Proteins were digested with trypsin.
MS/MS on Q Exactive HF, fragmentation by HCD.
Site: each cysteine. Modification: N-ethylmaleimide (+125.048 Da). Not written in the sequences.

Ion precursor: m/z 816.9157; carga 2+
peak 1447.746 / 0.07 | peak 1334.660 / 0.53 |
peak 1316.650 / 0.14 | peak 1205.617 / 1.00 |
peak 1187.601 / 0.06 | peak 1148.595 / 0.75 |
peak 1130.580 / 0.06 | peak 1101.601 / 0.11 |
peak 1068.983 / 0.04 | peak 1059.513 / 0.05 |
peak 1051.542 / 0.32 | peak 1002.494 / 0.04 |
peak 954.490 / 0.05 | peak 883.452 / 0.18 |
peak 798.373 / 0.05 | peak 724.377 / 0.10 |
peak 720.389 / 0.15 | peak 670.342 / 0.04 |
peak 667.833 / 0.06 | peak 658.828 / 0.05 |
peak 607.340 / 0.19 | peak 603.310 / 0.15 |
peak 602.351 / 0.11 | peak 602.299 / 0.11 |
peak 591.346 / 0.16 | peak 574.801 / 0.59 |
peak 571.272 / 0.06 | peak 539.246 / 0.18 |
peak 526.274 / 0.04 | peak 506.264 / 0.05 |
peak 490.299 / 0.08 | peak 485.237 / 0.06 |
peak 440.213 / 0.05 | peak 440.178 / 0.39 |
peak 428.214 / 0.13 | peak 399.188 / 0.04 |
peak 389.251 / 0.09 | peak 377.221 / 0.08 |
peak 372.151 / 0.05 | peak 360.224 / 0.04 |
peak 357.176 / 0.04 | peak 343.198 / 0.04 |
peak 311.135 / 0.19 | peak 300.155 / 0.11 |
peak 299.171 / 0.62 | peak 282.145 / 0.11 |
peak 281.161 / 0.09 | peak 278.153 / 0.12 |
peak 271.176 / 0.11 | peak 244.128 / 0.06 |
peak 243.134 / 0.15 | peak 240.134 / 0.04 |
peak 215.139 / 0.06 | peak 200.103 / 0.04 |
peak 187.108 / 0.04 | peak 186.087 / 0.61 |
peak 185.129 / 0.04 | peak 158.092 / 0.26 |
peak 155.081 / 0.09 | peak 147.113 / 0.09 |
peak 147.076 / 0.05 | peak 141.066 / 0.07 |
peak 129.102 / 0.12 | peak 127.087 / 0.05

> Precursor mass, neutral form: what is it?
Computed: 1631.817 Da. Method: (m/z − 1.00728) × 2.

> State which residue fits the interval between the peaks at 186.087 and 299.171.
The residue matching the gap of 113.084 is leucine or isoleucine (L/I), residue mass 113.084.

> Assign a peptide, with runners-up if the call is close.
NALEGPPAYETTK[GG]K
Chance of being right: 98%

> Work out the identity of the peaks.
mz,ion
127.087,internal GP-CO
129.102,y1-H2O
147.113,y1
155.081,internal GP
158.092,a2
185.129,internal AL
186.087,b2
215.139,internal LE-CO
243.134,internal LE
271.176,a3
281.161,b3-H2O
282.145,b3-NH3
299.171,b3
300.155,internal LEG
389.251,y2
428.214,b4
485.237,b5
490.299,y3
526.274,y8²⁺
574.801,y9²⁺
591.346,y4
603.310,y10²⁺
658.828,y11-H2O²⁺
667.833,y11²⁺
720.389,y5
724.377,y12²⁺
883.452,y6
954.490,y7
1051.542,y8
1130.580,y9-H2O
1148.595,y9
1187.601,y10-H2O
1205.617,y10
1316.650,y11-H2O
1334.660,y11
1447.746,y12

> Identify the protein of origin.
Protein containing ALS2cr12 (ALS2CR12) signature (ddn-1, Q95Q93), residues 380 to 393.